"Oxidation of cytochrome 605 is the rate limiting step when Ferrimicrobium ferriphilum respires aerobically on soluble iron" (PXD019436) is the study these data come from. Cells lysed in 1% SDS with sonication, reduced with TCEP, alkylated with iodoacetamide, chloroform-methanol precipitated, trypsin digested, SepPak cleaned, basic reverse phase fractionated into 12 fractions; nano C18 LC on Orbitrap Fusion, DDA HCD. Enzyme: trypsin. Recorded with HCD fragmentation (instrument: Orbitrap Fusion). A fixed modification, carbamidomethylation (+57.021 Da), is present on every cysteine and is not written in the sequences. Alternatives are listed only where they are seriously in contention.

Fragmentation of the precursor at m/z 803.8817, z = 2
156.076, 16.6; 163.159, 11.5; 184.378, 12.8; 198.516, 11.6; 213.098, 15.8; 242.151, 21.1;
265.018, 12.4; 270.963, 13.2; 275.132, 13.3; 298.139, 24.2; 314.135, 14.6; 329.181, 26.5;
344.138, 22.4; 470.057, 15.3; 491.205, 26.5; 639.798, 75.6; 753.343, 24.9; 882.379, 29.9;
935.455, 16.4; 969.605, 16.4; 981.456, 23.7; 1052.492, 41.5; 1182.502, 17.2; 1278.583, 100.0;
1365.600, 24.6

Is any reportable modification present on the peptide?
No, none.

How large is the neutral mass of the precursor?
The expression (m/z − 1.00728) × 2 evaluates to 1605.749 Da.

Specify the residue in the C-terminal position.
Histidine [H].

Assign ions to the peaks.
156.076: y1 +H
213.098: y2 +G
344.138: y3 +M
491.205: y4 +F
753.343: y6 +YV
882.379: y7 +E
981.456: y8 +V
1052.492: y9 +A
1278.583: y11 +PE
639.798: y11(2+)
1365.600: y12 +S
242.151: b3 +AGL
329.181: b4 +S
298.139: int. PEA
314.135: int. SPE

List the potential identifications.
1) AGLSPEAVEYVFMGH	0.99

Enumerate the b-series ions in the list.
b3 and b4.

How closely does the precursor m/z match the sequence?
The error is -0.5 ppm, given a calculated m/z of 803.8821.

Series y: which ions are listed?
y1, y2, y3, y4, y6, y7, y8, y9, y11 and y12.